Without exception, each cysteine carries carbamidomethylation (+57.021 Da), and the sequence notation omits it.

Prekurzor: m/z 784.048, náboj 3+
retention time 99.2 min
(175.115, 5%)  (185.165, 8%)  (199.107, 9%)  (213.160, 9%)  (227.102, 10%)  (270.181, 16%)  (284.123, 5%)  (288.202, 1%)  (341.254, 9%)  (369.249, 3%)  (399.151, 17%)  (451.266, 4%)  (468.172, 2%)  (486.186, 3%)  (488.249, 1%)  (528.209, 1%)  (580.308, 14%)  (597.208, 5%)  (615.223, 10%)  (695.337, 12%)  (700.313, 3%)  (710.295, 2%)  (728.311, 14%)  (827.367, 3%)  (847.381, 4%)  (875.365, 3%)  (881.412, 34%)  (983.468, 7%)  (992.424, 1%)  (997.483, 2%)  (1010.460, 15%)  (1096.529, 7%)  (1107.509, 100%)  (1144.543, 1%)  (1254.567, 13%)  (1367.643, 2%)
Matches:
- VLGVPGEDSELFPEWDEYLR (confidence 0.99)
Theoretical neutral mass: 2349.1165 Da | Backbone bonds with an ion: 12 of 19 | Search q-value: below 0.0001 | Protein: Coatomer subunit beta' (SMACR_03013, A0A8S8ZFS9) | Measured neutral mass: 2349.122 Da | Order taken from the database: V1-L2, P5-E10, L19-R20
Fragment annotation: 185.165: a2; 199.107: int PE-CO; 213.160: b2; 227.102: int PE; 270.181: b3; 284.123: int PGE; 288.202: y2; 341.254: a4; 369.249: b4; 399.151: int PGED; 451.266: y3; 486.186: int PGEDS; 528.209: int PEWD; 580.308: y4; 615.223: int PGEDSE; 695.337: y5; 881.412: y6; 983.468: b10; 1010.460: y7; 1107.509: y8; 1254.567: y9

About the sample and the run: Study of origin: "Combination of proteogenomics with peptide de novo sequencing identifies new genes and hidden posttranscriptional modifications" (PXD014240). The analysed material came from Sordaria macrospora. Peptides were produced with trypsin as the protease.